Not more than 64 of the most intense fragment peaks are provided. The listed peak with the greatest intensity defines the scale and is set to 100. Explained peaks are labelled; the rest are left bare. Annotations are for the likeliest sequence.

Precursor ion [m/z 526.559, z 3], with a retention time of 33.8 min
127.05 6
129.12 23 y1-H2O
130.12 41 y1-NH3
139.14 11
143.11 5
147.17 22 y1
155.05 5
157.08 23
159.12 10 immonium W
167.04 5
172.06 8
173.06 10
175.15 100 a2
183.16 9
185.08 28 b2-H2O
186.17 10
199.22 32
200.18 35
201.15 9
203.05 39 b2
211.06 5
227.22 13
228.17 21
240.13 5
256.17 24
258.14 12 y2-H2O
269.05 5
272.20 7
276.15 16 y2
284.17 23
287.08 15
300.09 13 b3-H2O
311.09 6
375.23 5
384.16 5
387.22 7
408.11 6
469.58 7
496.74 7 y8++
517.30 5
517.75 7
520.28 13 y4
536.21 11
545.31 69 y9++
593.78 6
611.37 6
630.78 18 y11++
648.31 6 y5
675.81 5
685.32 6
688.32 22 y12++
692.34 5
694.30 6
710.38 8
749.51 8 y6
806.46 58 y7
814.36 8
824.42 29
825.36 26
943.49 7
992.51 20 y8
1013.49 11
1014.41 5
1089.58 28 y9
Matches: {"DSDGNPWGTKDEEK": 0.99}
Calculated monoisotopic mass: 1576.6641 Da
Explained intensity: 54%
Bonds covered: 10 of 13
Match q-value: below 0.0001
From protein: CBM1 domain-containing protein (AB1Y20_011155, A0AB34IL09)
Protein positions: 118-131
Organism: Prymnesium parvum
Observed mass: 1576.655 Da
Stretches of unproven order: D1-S2, G4-N5, D11-E12

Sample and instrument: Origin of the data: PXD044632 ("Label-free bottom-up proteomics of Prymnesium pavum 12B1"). Species sampled: Prymnesium parvum. Conditions of this sample: strain: 12B1; material: lyophilized cell pellet; extract: tryptic peptides (urea/SDS lysate). Proteins were digested with trypsin. Fragment spectra were generated by HCD and measured on Orbitrap Fusion. Fragment m/z values are accurate only to about 0.5.